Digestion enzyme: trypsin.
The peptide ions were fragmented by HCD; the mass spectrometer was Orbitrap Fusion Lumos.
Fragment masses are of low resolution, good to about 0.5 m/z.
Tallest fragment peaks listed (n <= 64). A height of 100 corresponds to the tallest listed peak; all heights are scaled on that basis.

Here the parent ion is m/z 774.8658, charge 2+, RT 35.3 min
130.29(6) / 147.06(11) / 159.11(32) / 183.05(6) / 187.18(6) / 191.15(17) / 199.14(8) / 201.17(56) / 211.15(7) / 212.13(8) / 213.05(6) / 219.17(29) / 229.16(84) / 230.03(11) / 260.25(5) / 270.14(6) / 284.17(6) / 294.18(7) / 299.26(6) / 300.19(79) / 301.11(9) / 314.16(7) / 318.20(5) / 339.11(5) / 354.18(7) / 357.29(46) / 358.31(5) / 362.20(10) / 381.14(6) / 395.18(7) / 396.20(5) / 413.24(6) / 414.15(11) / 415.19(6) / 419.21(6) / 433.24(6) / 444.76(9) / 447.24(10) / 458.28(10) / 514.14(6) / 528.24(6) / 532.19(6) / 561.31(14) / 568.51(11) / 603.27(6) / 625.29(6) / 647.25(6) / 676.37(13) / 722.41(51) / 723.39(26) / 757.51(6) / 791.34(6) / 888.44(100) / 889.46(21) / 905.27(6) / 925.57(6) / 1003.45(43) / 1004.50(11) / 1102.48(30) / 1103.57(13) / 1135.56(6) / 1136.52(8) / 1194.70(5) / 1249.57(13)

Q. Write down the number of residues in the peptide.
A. The peptide is 14 residues long.

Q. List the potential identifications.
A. DLAFVDPDDCTPLK
Certainty: very high, 99%

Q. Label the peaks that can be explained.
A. 147.06 [y1], 260.25 [y2], 357.29 [y3], 458.28 [y4], 561.31 [y5], 676.37 [y6], 791.34 [y7], 888.44 [y8], 444.76 [y8++], 1003.45 [y9], 1102.48 [y10], 1249.57 [y11], 625.29 [y11++], 229.16 [b2], 300.19 [b3], 447.24 [b4], 211.15 [b2-H2O], 212.13 [b2-NH3], 528.24 [b5-H2O], 201.17 [a2], 419.21 [a4], 358.31 [y3 isotope], 889.46 [y8 isotope], 1004.50 [y9 isotope], 1103.57 [y10 isotope]

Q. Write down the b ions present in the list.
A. b2, b3 and b4.

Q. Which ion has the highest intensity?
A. The peak at m/z 888.44 is y8: the last 8 residues (PDDCTPLK), charge 1+.

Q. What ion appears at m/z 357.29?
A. For m/z 357.29, the assignment is y3: the last 3 residues (PLK), charge 1+.

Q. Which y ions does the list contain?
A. y1, y2, y3, y4, y5, y6, y7, y8, y9, y10 and y11.